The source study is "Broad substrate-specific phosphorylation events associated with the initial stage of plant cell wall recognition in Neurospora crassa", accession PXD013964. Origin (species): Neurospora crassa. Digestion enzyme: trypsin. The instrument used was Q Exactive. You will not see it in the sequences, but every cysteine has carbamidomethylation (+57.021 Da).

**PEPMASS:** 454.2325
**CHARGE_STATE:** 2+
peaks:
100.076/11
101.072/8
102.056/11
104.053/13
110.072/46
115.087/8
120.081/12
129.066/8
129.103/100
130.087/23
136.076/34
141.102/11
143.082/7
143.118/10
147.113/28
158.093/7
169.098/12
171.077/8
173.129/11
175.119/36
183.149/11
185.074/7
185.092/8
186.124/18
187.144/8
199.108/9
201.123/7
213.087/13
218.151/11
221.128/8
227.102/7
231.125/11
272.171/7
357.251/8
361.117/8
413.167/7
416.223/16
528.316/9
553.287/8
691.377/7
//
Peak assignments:
imm E	102.056
y1-18	129.103
y1-17	130.087
y1	147.113
a2	173.129
b2	201.123
First choice: LSCEALSK [strong, 90%]
Theoretical neutral mass: 906.4481 Da; Precursor mass error: +2.6 ppm; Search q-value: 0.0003; Protein match: Dihydroxyacetone kinase 1 (dak-1, Q1K7A2); Protein positions: 533-540; Species: Neurospora crassa